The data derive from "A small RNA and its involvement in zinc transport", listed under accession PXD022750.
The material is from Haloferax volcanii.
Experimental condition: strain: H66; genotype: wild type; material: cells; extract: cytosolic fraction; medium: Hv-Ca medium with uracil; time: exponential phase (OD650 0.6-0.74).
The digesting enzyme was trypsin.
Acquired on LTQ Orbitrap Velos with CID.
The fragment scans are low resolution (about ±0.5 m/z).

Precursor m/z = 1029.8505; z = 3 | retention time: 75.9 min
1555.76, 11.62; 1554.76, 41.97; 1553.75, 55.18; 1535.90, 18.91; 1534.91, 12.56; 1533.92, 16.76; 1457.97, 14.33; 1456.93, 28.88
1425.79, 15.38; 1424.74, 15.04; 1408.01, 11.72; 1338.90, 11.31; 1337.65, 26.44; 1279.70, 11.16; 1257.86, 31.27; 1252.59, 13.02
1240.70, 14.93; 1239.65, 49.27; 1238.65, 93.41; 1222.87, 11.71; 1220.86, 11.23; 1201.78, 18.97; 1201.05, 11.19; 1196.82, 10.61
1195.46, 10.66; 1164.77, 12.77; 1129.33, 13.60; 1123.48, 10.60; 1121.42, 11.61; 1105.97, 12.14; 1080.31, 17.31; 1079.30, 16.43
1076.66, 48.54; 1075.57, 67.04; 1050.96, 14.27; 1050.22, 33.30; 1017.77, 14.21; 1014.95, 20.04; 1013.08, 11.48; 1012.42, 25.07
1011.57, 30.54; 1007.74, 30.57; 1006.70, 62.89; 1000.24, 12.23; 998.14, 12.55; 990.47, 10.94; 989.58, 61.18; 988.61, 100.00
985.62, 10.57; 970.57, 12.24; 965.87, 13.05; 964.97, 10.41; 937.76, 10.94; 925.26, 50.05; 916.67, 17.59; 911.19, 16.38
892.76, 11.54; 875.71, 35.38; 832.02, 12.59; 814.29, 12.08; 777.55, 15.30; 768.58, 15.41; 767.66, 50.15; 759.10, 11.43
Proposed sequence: ELLDIDAEM(ox)HQ(deam)LEPVVYSPTFIQGAVR
ID confidence: 0.65
Other contenders: ELLDIDAEM(ox)HQLEPVVYSPTFIQGAVR via the M+1 peak (confidence 0.10); something else (confidence 0.25)
Fragment annotation under the best match: 988.61 y9+ | 1238.65 y11+ | 1075.57 y10+ | 989.58 y9+ isotope | 767.66 y14++ | 925.26 b16++ | 1239.65 y11+ isotope | 1076.66 y10+ isotope | 875.71 b15++ | 1337.65 y12+ | 1533.92 y14+ | 1425.79 b12+ | 1252.59 y22++ | 832.02 y15++ | 1534.91 y14+ isotope | 998.14 b17-H2O++ | 970.57 y9-H2O+ | 1408.01 b25++ | 1279.70 b22++ | 1195.46 y21++